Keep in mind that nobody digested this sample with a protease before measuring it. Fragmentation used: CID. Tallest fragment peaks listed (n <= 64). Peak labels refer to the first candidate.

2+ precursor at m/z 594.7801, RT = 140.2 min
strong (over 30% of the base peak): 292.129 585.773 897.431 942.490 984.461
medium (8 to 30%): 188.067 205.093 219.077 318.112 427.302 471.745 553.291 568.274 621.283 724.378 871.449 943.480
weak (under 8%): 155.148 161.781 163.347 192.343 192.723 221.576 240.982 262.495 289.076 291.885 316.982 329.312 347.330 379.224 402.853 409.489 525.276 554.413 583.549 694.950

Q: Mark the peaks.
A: 219.077 = a(2) | 292.129 = y(2) | 318.112 = b(3) | 471.745 = y(7)^2 | 568.274 = y(4) | 585.773 = p-18^2 | 621.283 = b(5) | 724.378 = y(5) | 871.449 = y(6) | 897.431 = b(7) | 942.490 = y(7) | 984.461 = b(8)

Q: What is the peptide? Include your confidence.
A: {"DMAFRYLSW": "very high"}